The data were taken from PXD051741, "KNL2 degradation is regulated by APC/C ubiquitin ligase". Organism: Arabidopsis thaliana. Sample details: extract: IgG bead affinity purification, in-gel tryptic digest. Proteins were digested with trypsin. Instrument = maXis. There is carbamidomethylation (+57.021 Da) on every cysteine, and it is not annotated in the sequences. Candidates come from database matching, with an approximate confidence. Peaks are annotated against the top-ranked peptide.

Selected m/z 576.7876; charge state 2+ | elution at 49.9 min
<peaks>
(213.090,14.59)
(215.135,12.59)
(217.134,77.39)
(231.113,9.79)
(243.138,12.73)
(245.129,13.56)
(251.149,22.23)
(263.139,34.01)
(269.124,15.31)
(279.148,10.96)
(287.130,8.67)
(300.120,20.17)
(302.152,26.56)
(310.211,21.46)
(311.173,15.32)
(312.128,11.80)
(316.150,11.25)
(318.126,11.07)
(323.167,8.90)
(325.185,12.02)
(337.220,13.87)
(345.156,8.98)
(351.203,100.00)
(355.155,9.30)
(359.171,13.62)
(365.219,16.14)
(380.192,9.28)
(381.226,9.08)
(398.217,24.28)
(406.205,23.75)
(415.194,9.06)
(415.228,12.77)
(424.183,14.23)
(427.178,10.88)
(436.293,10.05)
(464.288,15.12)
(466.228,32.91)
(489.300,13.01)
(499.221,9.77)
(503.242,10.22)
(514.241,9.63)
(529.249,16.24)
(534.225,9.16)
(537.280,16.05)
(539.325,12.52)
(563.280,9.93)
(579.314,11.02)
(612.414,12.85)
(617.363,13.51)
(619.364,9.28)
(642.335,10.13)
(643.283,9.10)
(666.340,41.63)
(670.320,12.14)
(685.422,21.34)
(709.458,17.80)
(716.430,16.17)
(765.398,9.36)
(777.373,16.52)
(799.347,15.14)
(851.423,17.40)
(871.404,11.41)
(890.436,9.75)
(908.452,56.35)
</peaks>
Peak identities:
m/z 351.203: y3 +FGK
m/z 466.228: y4 +D
m/z 579.314: y5 +L
m/z 666.340: y6 +S
m/z 851.423: y8 +GQ
m/z 908.452: y9 +G
m/z 245.129: b2 +(+26.02)-AF
m/z 302.152: b3 +G
m/z 359.171: b4 +G
m/z 777.373: y7-NH3
m/z 890.436: y9-H2O
m/z 670.320: b7-NH3
m/z 217.134: a2
m/z 316.150: SLD internal
Best match: (+26.02)-AFGGQSLDFGK
Match probability: 85%
Mods: an acetaldehyde adduct on the N-terminus | Theoretical neutral mass: 1151.5611 Da | Error: -0.4 ppm | Matched intensity: 39% | Precursor neutral mass: 1151.561 Da | Order not fixed by the main ion series: A1-F2, F9-K11